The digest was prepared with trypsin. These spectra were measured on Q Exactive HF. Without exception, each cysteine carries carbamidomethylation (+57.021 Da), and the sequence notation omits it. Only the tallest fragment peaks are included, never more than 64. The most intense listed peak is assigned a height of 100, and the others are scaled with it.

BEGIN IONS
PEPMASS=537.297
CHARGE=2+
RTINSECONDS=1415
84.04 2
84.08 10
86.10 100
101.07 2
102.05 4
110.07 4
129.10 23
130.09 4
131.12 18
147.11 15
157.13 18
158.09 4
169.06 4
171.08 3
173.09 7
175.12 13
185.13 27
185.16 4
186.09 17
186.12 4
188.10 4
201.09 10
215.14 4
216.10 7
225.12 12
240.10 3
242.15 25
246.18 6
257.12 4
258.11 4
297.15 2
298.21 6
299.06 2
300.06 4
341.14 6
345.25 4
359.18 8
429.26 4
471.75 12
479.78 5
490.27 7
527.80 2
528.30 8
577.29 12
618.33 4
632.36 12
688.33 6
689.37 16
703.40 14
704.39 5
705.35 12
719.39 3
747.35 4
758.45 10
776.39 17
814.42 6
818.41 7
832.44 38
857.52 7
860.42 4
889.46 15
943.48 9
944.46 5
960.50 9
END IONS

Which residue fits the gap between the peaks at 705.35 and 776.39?
A residue mass of 71.04, that of alanine (A), matches the observed gap of 71.04.

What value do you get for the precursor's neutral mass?
Computed: 1072.579 Da. Method: (m/z − 1.00728) × 2.

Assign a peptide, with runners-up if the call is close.
LALAQSSANAK - good

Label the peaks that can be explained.
84.04 immonium Q-NH3 | 84.08 immonium K-NH3 | 86.10 immonium L/I | 101.07 immonium Q | 129.10 y1-H2O | 130.09 y1-NH3 | 147.11 y1 | 157.13 a2 | 158.09 AN-CO internal | 185.13 b2 | 186.09 AN internal | 188.10 QS-CO internal | 216.10 QS internal | 257.12 ANA internal | 298.21 b3 | 528.30 p-H2O^2 | 577.29 y6 | 688.33 y7-NH3 | 705.35 y7 | 776.39 y8 | 943.48 y10-NH3
Probable co-eluting peptide: IQEAGTEVVK, 2+, precursor 537.30. Ions: 242.15 b2 | 246.18 y2 | 345.25 y3 | 703.40 y7 | 832.44 y8 | 960.50 y9